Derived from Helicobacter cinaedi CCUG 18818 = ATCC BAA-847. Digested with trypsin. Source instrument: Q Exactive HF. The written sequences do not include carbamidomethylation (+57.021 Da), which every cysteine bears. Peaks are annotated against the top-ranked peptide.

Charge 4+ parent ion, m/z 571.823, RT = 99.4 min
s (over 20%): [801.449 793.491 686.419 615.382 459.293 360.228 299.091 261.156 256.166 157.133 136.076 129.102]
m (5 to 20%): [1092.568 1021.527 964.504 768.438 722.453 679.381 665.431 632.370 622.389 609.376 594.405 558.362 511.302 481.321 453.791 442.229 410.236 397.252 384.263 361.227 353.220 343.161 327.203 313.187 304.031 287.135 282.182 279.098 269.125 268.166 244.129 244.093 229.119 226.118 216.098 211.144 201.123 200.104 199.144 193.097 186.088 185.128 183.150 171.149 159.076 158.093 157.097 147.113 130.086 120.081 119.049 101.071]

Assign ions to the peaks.
147.11 y(1)+, 261.16 y(2)+, 360.23 y(3)+, 459.29 y(4)+, 558.36 y(5)+, 615.38 y(6)+, 686.42 y(7)+, 801.45 y(8)+, 964.50 y(9)+, 1021.53 y(10)+, 1092.57 y(11)+, 185.13 b(2)+, 384.26 b(4)+, 481.32 b(5)+, 594.41 b(6)+, 665.43 b(7)+, 793.49 b(8)+, 397.25 b(8)++, 453.79 b(9)++, 632.37 b(13)++, 129.10 y(1)-H2O+, 130.09 y(1)-NH3+, 244.13 y(2)-NH3+, 157.13 a(2)+, 157.10 internal GV, 158.09 internal NA-CO, 171.15 internal VV-CO, 183.15 internal PL-CO, 186.09 internal NA, 199.14 internal VV, 200.10 internal AQ, 211.14 internal PL, 216.10 internal TN, 244.09 internal DAG, 256.17 internal GVV, 269.13 internal ATN-H2O, 279.10 internal YD, 282.18 internal APL, 287.14 internal ATN, 313.19 internal LAQ, 327.20 internal AGVV, 343.16 internal DAGV, 353.22 internal APLA, 101.07 imm Q, 136.08 imm Y

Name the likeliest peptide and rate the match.
AIKAPLAQIATNAGYDAGVVVNK, 99%

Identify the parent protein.
Chaperonin GroEL (groEL, A0AAI8QI73), residues 443 to 465.

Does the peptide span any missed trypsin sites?
Total missed: 1 (after K3).